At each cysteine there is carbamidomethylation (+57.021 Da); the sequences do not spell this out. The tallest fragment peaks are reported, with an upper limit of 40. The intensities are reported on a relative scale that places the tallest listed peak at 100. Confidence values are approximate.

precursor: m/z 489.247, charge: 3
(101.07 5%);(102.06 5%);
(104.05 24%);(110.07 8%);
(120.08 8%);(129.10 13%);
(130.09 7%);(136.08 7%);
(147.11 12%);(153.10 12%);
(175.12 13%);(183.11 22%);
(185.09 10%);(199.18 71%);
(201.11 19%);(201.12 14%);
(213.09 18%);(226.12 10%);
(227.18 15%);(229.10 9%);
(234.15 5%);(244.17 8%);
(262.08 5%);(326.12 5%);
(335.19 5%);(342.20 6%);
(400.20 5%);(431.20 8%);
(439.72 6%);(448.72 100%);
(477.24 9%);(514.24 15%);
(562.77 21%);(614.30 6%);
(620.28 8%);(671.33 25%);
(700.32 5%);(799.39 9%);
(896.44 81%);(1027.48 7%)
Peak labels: 175.12 -> y1 +R | 477.24 -> y4 +SSQ | 614.30 -> y5 +H | 671.33 -> y6 +G | 799.39 -> y7 +Q | 400.20 -> y7^2 | 896.44 -> y8 +P | 448.72 -> y8^2 | 1027.48 -> y9 +M | 514.24 -> y9^2 | 562.77 -> y10^2 +P | 620.28 -> y11^2 +D | 227.18 -> b2 +LI | 342.20 -> b3 +D | 439.72 -> y8-H2O^2 | 199.18 -> a2 | 185.09 -> internal-DP-CO | 201.11 -> internal-PM-CO | 213.09 -> internal-DP | 226.12 -> internal-PQ | 229.10 -> internal-PM | 101.07 -> immonium Q | 104.05 -> immonium M | 110.07 -> immonium H
Candidates, best first: {"LIDPMPQGHSSQR": 0.99}
PTMs: none
Formula: C61H100N20O20S
Intensity explained: 78%
From protein: Alpha-2-macroglobulin-like protein 1 (A2ML1, A8K2U0)
Location: 645-657
Taxon: Homo sapiens
Measured neutral mass: 1464.719 Da
Residues the ladder does not order: S10-Q12

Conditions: Biological source: Homo sapiens. Sample details: material: saliva; clinical group: healthy. Fragmentation | HCD.